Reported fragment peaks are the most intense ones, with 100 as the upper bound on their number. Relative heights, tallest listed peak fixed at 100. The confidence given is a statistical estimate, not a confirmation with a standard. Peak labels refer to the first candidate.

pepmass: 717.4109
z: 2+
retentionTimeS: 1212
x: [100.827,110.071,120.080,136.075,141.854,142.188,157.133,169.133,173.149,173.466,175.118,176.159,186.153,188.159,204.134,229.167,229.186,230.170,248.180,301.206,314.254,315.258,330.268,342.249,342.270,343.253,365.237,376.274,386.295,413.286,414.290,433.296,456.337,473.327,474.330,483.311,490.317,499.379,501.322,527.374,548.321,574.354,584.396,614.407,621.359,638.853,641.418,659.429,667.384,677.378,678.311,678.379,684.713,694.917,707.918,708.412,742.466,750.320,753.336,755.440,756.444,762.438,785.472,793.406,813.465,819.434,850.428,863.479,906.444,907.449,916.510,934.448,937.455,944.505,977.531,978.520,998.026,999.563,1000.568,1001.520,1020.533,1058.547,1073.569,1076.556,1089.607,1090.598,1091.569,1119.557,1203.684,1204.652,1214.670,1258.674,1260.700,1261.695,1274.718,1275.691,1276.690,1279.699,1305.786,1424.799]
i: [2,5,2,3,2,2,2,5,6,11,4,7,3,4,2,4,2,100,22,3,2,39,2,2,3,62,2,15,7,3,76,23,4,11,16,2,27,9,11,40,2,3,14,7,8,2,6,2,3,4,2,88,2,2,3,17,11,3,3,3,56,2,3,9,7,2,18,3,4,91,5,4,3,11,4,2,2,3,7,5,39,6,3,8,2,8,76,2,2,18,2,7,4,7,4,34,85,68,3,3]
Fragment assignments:
376.274  y1
433.296  y2
490.317  y3
621.359  y4
678.379  y5
793.406  y6
850.428  y7
907.449  y8
1020.533  y9
1091.569  y10
343.253  b1
414.290  b2
527.374  b3
584.396  b4
641.418  b5
756.444  b6
813.465  b7
944.505  b8
1001.520  b9
1058.547  b10
315.258  a1
386.295  a2
499.379  a3
916.510  a8
708.412  precursor-H2O++
230.170  whole tag
Ranking:
#1 [TMT6plex]-IAIGGDGMGGK[TMT6plex] | high
PTMs: a TMT 6/10/11-plex tag on the N-terminus and a TMT 6/10/11-plex tag on K11
Calculated monoisotopic mass: 1432.8114 Da
Mass error: -2.9 ppm
Taxon: Chaetomium thermophilum
Looks chimeric with: [TMT6plex]-LLNTNVDGK[TMT6plex] [z=2] - b2 456.337, y3 548.321, b5 785.472, b7 999.563, y8 1089.607

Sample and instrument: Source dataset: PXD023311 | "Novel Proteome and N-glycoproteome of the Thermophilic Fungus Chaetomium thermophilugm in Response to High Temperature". The material is from Thermochaetoides thermophila. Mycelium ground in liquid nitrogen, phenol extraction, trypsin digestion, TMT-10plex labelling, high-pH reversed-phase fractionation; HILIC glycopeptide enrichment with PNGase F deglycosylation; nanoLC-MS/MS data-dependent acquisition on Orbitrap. Sample details: strain: CGMCC 3.17990; material: mycelium; medium: CCM medium; time: 3 days growth; temperature: 30, 50 and 55 °C mixed in one TMT set; fraction: 10. Protein digestion was performed with trypsin. Data were collected with HCD fragmentation on Q Exactive Plus.